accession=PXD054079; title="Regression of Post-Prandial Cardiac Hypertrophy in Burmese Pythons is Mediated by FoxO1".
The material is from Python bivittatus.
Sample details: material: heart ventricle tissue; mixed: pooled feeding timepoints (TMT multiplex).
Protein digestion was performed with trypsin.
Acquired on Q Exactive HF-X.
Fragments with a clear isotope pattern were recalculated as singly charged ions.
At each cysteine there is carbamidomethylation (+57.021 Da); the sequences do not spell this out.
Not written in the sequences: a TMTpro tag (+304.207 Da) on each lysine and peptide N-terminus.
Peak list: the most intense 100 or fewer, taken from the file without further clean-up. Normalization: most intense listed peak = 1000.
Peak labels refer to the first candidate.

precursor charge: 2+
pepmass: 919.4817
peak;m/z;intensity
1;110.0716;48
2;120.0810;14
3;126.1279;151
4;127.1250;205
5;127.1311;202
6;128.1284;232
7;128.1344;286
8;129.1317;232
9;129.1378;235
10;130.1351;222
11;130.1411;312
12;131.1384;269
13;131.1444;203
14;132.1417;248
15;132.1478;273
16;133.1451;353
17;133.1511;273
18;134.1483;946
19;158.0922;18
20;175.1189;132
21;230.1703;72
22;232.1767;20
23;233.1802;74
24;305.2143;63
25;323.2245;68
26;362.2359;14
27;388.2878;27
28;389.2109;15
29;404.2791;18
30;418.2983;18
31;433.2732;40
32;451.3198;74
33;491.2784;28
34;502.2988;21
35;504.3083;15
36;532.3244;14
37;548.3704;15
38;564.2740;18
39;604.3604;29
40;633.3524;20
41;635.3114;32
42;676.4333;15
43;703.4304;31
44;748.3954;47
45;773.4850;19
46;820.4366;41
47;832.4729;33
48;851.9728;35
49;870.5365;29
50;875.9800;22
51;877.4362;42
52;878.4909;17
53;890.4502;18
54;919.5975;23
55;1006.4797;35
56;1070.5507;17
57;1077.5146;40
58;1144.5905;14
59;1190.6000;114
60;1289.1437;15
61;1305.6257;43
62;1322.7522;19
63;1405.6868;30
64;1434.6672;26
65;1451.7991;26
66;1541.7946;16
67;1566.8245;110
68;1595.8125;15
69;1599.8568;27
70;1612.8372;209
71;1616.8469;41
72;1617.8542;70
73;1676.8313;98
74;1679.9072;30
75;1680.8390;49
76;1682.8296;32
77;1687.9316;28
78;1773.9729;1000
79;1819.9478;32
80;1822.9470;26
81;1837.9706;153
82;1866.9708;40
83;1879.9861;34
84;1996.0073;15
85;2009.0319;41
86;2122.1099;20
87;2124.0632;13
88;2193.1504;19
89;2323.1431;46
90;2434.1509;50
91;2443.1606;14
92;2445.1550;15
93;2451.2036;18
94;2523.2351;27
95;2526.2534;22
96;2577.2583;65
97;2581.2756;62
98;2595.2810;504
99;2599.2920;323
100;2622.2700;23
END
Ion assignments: 175.1189 y1, 389.2109 y3, 502.2988 y4, 1006.4797 y8, 362.2359 b1, 491.2784 b2, 604.3604 b3, 703.4304 b4, 832.4729 b5, 158.0922 y1-NH3, 1077.5146 b7-NH3, 1190.6000 b8-NH3, 305.2143 tag ion, 126.1279 reporter ion, 127.1250 reporter ion, 127.1311 reporter ion, 128.1284 reporter ion, 128.1344 reporter ion, 129.1317 reporter ion, 129.1378 reporter ion, 130.1351 reporter ion, 130.1411 reporter ion, 131.1384 reporter ion, 131.1444 reporter ion, 132.1417 reporter ion, 132.1478 reporter ion, 133.1451 reporter ion, 133.1511 reporter ion, 134.1483 reporter ion
Assignment: GELVEM[+15.9949]N[+0.9840]LEIVDR
Est. probability: 70%